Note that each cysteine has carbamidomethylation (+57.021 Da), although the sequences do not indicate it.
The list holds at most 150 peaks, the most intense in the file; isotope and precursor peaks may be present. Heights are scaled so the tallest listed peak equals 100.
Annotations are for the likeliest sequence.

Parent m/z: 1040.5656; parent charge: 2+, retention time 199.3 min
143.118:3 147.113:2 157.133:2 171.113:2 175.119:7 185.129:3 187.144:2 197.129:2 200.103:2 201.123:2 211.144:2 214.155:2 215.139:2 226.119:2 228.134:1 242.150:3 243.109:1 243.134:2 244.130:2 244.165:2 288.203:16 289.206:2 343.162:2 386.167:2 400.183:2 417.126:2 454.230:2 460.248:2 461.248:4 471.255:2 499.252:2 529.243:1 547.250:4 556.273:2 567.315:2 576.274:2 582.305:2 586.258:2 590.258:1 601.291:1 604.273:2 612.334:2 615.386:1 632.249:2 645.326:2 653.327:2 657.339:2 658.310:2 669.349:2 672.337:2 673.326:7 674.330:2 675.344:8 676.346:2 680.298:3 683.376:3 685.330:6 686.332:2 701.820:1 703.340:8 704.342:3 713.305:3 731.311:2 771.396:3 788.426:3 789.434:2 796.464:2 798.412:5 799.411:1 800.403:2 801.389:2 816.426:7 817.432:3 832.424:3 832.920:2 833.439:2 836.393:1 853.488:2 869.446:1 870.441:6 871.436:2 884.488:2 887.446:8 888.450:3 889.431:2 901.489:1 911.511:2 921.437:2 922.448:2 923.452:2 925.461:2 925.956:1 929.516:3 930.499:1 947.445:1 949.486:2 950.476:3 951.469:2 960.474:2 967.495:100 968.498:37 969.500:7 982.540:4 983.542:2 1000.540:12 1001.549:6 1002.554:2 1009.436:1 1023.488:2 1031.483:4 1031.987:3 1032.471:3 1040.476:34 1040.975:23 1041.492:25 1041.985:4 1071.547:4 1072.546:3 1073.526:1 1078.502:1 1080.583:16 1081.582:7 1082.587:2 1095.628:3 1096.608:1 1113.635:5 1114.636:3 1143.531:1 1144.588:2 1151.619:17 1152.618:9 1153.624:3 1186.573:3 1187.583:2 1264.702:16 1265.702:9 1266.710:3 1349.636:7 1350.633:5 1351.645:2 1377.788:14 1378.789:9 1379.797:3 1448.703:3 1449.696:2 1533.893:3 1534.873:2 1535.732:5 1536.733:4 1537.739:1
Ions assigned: y(1) +R at 175.119, y(2) +L at 288.203, y(4) +GD at 460.248, y(6) +GQ at 645.326, y(8) +PQ at 870.441, y(9) +P at 967.495, y(10) +L at 1080.583, y(11) +A at 1151.619, y(12) +L at 1264.702, y(13) +I at 1377.788, b(6) at 547.250, b(7) +G at 604.273, b(8) +V at 703.340, b(9) +I at 816.426, b(10) +L at 929.516, b(11) +A at 1000.540, b(12) +L at 1113.635, y(9)-H2O at 949.486, y(9)-NH3 at 950.476, b(6)-H2O at 529.243, b(7)-H2O at 586.258, b(8)-H2O at 685.330, b(9)-H2O at 798.412, b(11)-H2O at 982.540, b(12)-H2O at 1095.628, a(7) at 576.274, a(8) at 675.344, a(9) at 788.426, int(GI-CO) at 143.118, int(LA-CO) at 157.133, int(GI) at 171.113, int(LA) at 185.129, int(LP) at 211.144, int(PQ) at 226.119, int(GIG) at 228.134, int(GQG) at 243.109, int(IGGD) at 343.162, y(2) isotope at 289.206, a(8) isotope at 676.346, b(8)-H2O isotope at 686.332, b(8) isotope at 704.342, a(9) isotope at 789.434, b(9)-H2O isotope at 799.411, b(9) isotope at 817.432, y(9) isotope at 968.498, y(9) 2nd isotope at 969.500, b(11)-H2O isotope at 983.542, b(11) isotope at 1001.549, b(11) 2nd isotope at 1002.554, y(10) isotope at 1081.582, y(10) 2nd isotope at 1082.587, b(12) isotope at 1114.636, y(11) isotope at 1152.618, y(11) 2nd isotope at 1153.624, y(12) isotope at 1265.702, y(12) 2nd isotope at 1266.710, y(13) isotope at 1378.789, y(13) 2nd isotope at 1379.797
Candidates, best first:
  FGIGGDGVILALPPQGQGDLR: 99%
PTMs: none; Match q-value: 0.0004

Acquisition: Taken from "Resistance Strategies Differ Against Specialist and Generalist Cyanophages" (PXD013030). Experimental condition: organism: Synechococcus; treatment: cyanophage infection. Peptides were generated by digestion with trypsin. Instrument used: Q Exactive. Fragmentation used: HCD.